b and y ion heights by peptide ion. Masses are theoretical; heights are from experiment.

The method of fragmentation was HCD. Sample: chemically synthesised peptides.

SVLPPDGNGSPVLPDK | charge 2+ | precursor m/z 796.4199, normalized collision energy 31
147.113/32[y(1)]  187.108/35[b(2)]  262.140/6[y(2)]
300.192/14[b(3)]  359.193/78[y(3)]  397.245/6[b(4)]
472.277/12[y(4)]  571.345/1[y(5)]  598.301/12[y(12)^2+]
646.828/100[y(13)^2+]  668.398/8[y(6)]  755.430/1[y(7)]
812.451/4[y(8)]  837.410/5[b(9)]  924.442/1[b(10)]
926.494/1[y(9)]  983.516/7[y(10)]  1021.495/1[b(11)]
1098.543/3[y(11)]  1120.563/1[b(12)]  1195.595/19[y(12)]
1233.647/1[b(13)]  1292.648/16[y(13)]

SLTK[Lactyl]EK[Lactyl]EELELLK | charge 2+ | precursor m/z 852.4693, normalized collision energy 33
147.113/28[y(1)]  201.123/100[b(2)]  260.197/24[y(2)]
302.171/45[b(3)]  373.281/24[y(3)]  502.287/2[b(4)]
502.324/29[y(4)]  615.408/16[y(5)]  631.330/11[b(5)]
701.887/16[y(10)^2+]  744.450/22[y(6)]  752.411/10[y(11)^2+]
831.446/4[b(6)]  873.493/48[y(7)]  960.488/3[b(7)]
1073.609/63[y(8)]  1089.531/4[b(8)]  1202.651/92[y(9)]
1331.658/3[b(10)]  1402.768/36[y(10)]  1503.815/26[y(11)]

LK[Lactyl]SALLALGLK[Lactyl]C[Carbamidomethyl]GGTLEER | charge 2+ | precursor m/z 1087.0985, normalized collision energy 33
175.119/58[y(1)]  304.162/83[y(2)]  314.207/100[b(2)]
401.239/62[b(3)]  433.204/29[y(3)]  472.277/66[b(4)]
546.288/25[y(4)]  585.361/54[b(5)]  647.336/16[y(5)]
698.445/14[b(6)]  761.379/76[y(7)]  769.482/21[b(7)]
939.587/20[b(9)]  1291.631/97[y(11)]

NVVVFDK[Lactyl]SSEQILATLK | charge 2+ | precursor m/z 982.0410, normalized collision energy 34
147.113/12[y(1)]  214.119/100[b(2)]  260.197/6[y(2)]
313.187/97[b(3)]  361.245/15[y(3)]  412.255/15[b(4)]
432.282/17[y(4)]  545.366/21[y(5)]  589.290/2[b(10)^2+]
658.450/9[y(6)]  674.351/2[b(6)]  786.508/6[y(7)]
915.551/3[y(8)]  1002.583/8[y(9)]  1089.615/15[y(10)]
1289.731/6[y(11)]  1404.758/8[y(12)]  1551.826/7[y(13)]
1650.895/3[y(14)]

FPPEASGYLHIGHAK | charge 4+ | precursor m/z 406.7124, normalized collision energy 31
147.113/100[y(1)]  178.108/43[y(3)^2+]  245.128/37[b(2)]
263.161/3[y(5)^2+]  313.512/7[y(8)^3+]  331.690/53[y(6)^2+]
342.181/58[b(3)]  412.230/26[y(4)]  469.764/38[y(8)^2+]
471.224/75[b(4)]  498.275/94[y(9)^2+]  525.314/45[y(5)]
541.791/71[y(10)^2+]  542.261/27[b(5)]  550.264/6[b(10)^2+]
577.309/11[y(11)^2+]  662.373/30[y(6)]  690.357/2[y(13)^2+]
775.457/18[y(7)]  849.378/1[b(8)]  995.542/3[y(9)]
1082.574/1[y(10)]

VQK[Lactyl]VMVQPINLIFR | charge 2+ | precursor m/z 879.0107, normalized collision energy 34
175.119/10[y(1)]  228.134/21[b(2)]  322.187/6[y(2)]
428.250/77[b(3)]  435.271/2[y(3)]  527.319/13[b(4)]
548.355/4[y(4)]  658.359/8[b(5)]  662.398/6[y(5)]
775.482/2[y(6)]  872.535/85[y(7)]  1000.594/51[y(8)]
1099.662/52[y(9)]  1230.703/100[y(10)]  1329.771/54[y(11)]
1529.887/26[y(12)]

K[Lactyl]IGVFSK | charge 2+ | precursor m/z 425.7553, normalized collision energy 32
147.113/23[y(1)]  234.145/36[y(2)]  309.186/1[b(5)^2+]
314.207/14[b(2)]  371.229/9[b(3)]  381.213/26[y(3)]
470.297/5[b(4)]  480.282/3[y(4)]  537.303/100[y(5)]
617.366/1[b(5)]  650.387/27[y(6)]  704.398/1[b(6)]

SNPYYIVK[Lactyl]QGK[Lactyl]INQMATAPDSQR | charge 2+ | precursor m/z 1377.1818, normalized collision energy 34
175.119/19[y(1)]  202.082/20[b(2)]  299.135/12[b(3)]
303.178/4[y(2)]  390.210/71[y(3)]  462.198/19[b(4)]
505.237/3[y(4)]  602.289/100[y(5)]  625.262/22[b(5)]
673.326/41[y(6)]  738.346/14[b(6)]  774.374/35[y(7)]
837.414/5[b(7)]  845.411/38[y(8)]  976.452/26[y(9)]
1037.530/7[b(8)]  1104.510/9[y(10)]  1218.553/47[y(11)]
1331.637/34[y(12)]  1531.753/16[y(13)]  1588.775/60[y(14)]
1716.833/24[y(15)]  1916.949/23[y(16)]